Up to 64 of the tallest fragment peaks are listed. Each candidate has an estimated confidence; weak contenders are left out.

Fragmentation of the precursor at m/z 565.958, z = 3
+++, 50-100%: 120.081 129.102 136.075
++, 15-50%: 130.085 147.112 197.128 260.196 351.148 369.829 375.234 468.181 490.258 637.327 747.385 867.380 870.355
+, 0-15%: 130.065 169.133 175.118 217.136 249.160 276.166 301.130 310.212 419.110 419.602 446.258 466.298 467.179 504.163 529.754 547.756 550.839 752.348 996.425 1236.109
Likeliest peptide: VKPVLYEDDFDVTR (prob. 98%)
Mods: none | Elemental formula: C77H118N18O25 | Calculated mass: 1694.8516 Da | Share of listed intensity explained: 39% | Bond coverage: 8 of 13 | Protein: E3 ubiquitin-protein ligase MAG2 (MAG2, Q06436) | Residues: 258-271 | Organism: Saccharomyces cerevisiae | Residues whose order the peaks leave open: V1-Y6
Matched peaks: imm. F at 120.081; imm. Y at 136.075; y1+ at 175.118; y2+ at 276.166; int(PVL) at 310.212; y3+ at 375.234; y4+ at 490.258; y5+ at 637.327; y6+ at 752.348; y7+ at 867.380; y8+ at 996.425

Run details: Species sampled: Saccharomyces cerevisiae. Conditions of this sample: strain: BY4741; material: cells; genotype: NAT3-protein A tagged; treatment: bait Nat3p (NatB); extract: IgG affinity purification of translating ribosomes (sel-TRAP). Digestion: trypsin. Mass spectrometer: Q Exactive. Fragmentation method: HCD.